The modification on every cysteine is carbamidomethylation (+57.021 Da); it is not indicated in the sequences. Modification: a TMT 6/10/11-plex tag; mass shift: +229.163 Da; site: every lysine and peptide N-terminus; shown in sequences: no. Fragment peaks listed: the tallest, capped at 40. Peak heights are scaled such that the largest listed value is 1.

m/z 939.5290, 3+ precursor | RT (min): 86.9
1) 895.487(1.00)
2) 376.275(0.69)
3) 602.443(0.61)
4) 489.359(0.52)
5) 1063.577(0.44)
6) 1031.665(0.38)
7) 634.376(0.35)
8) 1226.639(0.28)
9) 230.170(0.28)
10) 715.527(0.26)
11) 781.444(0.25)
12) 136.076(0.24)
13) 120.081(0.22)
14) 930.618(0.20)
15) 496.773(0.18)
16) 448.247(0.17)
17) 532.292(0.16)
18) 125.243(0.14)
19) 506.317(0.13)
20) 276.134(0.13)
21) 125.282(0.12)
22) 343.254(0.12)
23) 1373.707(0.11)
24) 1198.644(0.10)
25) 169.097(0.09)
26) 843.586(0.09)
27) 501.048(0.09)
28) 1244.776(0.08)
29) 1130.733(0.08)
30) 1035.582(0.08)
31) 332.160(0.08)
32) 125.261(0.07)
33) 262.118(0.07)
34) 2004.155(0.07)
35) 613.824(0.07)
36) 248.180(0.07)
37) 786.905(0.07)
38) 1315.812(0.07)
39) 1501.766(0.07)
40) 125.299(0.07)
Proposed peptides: {"LYQFNPAYFQANVTSQILLK": 0.99}
Modifications: only the fixed ones | Elemental formula: C128[13C]8H208N28[15N]2O34 | Error: -0.9 ppm | Explained intensity: 85% | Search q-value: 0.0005 | Neutral mass: 2815.565 Da
Peak identities:
| m/z | ion |
|---|---|
| 120.081 | imm. F |
| 136.076 | imm. Y |
| 169.097 | int. PA |
| 230.170 | whole tag |
| 262.118 | int. FN |
| 276.134 | int. QF |
| 332.160 | int. PAY |
| 343.254 | b1 |
| 376.275 | y1 |
| 489.359 | y2 |
| 506.317 | b2 |
| 602.443 | y3 |
| 634.376 | b3 |
| 715.527 | y4 |
| 781.444 | b4 |
| 843.586 | y5 |
| 895.487 | b5 |
| 930.618 | y6 |
| 1031.665 | y7 |
| 1035.582 | a7 |
| 1063.577 | b7 |
| 1130.733 | y8 |
| 1198.644 | a8 |
| 1226.639 | b8 |
| 1244.776 | y9 |
| 1315.812 | y10 |
| 1373.707 | b9 |
| 1501.766 | b10 |

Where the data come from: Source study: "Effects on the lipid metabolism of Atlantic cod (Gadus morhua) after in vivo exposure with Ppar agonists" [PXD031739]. Sample organism: Gadus morhua. Sample details: material: liver. enzyme=trypsin. Acquisition details: instrument Q Exactive, fragmentation HCD.